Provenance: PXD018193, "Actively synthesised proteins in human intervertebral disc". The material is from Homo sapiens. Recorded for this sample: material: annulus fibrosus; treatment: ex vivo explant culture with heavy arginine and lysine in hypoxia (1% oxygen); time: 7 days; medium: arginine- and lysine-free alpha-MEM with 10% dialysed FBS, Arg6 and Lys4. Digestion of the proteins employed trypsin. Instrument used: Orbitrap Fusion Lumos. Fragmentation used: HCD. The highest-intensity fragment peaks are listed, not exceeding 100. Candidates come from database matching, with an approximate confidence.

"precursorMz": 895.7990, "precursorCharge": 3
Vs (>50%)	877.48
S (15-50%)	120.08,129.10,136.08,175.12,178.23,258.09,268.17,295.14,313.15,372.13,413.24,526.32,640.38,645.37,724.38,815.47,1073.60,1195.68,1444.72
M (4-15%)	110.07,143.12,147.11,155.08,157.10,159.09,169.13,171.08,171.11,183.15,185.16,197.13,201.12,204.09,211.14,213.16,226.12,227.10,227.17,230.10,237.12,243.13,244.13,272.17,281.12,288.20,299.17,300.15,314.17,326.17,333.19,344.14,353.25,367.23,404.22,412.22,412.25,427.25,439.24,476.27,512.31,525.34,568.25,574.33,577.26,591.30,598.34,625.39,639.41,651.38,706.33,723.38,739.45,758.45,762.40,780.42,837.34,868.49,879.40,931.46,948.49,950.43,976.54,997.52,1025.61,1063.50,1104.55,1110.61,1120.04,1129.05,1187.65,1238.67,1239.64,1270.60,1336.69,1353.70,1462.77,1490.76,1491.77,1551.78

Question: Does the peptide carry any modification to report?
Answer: Yes. Modification(s): deamidation on Q3 and carbamidomethylation on C14.

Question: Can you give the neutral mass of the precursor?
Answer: Multiplying (m/z − 1.00728) by 3 gives a neutral mass of 2684.375 Da.

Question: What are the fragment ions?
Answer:
- y7, 877.48
- y9, 1073.60
- y1, 175.12
- b4, 413.24
- PC[Carbamidomethyl]N internal, 372.13
- Imm-Y, 136.08
- y12, 1444.72
- b5, 526.32
- b3, 300.15
- y5, 651.38
- b6, 625.39
- b2, 171.11
- AQ[Deamidated]L internal, 314.17
- y7^2, 439.24
- y2, 288.20
- y8, 976.54
- AQ[Deamidated]LI internal, 427.25
- y6, 780.42
- PC[Carbamidomethyl]NPV internal, 568.25
- a2, 143.12
- VPE internal, 326.17

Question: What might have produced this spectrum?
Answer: VAQ[Deamidated]LIVIASDETPC[Carbamidomethyl]NPVPESYLIR
Probability: 0.98

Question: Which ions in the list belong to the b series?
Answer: b2, b3, b4, b5 and b6.

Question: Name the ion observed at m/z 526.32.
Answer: mz=526.32; ion=b5; description=the first 5 residues (VAQLI), charge 1+

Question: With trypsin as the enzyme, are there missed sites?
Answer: Zero.

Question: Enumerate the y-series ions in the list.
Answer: y1, y2, y5, y6, y7, y8, y9 and y12.